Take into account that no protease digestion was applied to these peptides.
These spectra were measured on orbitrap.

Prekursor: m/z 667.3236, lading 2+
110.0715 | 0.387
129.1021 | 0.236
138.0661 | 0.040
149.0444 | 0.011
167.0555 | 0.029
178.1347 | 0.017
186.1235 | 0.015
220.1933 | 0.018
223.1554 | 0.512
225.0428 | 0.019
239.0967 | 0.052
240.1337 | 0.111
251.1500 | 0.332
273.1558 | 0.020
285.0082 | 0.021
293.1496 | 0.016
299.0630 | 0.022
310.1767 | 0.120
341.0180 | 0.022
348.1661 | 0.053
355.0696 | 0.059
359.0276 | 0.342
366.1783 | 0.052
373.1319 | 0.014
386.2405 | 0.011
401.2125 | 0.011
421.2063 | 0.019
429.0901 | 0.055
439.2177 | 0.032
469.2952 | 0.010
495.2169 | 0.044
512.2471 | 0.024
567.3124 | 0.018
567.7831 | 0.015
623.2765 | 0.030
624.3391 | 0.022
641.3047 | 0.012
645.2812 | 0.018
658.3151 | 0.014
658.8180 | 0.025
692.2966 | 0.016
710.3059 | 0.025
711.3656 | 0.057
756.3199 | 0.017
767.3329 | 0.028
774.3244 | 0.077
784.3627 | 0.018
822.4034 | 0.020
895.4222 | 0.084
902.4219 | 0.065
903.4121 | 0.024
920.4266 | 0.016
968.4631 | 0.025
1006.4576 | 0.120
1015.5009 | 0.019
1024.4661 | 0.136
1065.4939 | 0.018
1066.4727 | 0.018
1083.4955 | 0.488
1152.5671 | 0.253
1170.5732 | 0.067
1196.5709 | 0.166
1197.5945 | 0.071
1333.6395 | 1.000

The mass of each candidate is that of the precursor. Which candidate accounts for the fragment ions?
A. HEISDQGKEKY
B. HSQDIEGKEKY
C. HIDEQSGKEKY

Candidate C, HIDEQSGKEKY. Tally of matched b and y ions: 10 for A, 10 for B and 17 for C.

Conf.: almost certain, 99%
Fragment matches: {"y2": 310.1767, "y3": 439.2177, "y4": 567.3124, "y5": 624.3391, "y6": 711.3656, "y8": 968.4631, "y9": 1083.4955, "y10": 1196.5709, "b2": 251.1500, "b3": 366.1783, "b4": 495.2169, "b5": 623.2765, "b6": 710.3059, "b7": 767.3329, "b8": 895.4222, "b9": 1024.4661, "b10": 1152.5671, "y2-NH3": 293.1496, "y3-H2O": 421.2063, "y7-NH3": 822.4034, "y9-H2O": 1065.4939, "y9-NH3": 1066.4727, "b3-H2O": 348.1661, "b6-H2O": 692.2966, "b9-H2O": 1006.4576, "b10-H2O++": 567.7831, "a2": 223.1554, "precursor-H2O++": 658.3151, "precursor-NH3++": 658.8180, "precursor": 1333.6395, "internal GK": 186.1235, "internal SGK": 273.1558, "internal DEQ": 373.1319, "internal KEK": 386.2405, "internal QSGK": 401.2125, "imm(H)": 110.0715}